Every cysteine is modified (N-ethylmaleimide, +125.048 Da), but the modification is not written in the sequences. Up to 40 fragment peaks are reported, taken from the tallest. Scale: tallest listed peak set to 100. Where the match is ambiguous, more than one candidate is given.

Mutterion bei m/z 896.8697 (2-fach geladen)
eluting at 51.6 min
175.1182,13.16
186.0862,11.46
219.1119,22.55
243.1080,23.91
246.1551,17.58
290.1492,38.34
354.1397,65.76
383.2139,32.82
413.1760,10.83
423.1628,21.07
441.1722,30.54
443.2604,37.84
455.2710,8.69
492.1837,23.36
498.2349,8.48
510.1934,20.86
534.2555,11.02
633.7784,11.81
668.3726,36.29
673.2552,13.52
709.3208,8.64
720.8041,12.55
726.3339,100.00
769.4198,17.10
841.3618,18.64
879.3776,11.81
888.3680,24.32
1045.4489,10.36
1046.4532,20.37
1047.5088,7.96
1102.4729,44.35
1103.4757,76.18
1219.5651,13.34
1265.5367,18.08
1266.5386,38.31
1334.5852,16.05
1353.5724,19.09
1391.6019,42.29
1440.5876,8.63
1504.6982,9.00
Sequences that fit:
#1 (-17.03)-QGGQSSYGGFDPMDHAR - high, 99%
PTMs: cyclisation to pyroglutamate on the N-terminus | Chemical formula: C75H105N23O27S | Share of listed intensity explained: 46% | Bonds covered: 10 of 16 | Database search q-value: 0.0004 | Measured neutral mass: 1791.725 Da | Order not shown by the fragments: Q1-Q4, G9-F10, P12-D14
Annotation: y1 = 175.1182 | internal-GQ = 186.0862 | internal-GGQ = 243.1080 | y2 = 246.1551 | b4 = 354.1397 | y3 = 383.2139 | a5 = 413.1760 | b5-H2O = 423.1628 | b5 = 441.1722 | b6-H2O = 510.1934 | b7-H2O = 673.2552 | y6 = 726.3339 | y7 = 841.3618 | y9 = 1045.4489 | y10 = 1102.4729 | y11 = 1265.5367

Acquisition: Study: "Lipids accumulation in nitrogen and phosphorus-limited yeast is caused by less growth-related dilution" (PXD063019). Organisms in this study: Yarrowia lipolytica and Rhodotorula toruloides. Recorded for this sample: strain: IFO0880; material: cells; method: label-free data-dependent acquisition, Orbitrap Fusion Lumos. Protein cleavage by trypsin. Fragmentation mode: HCD.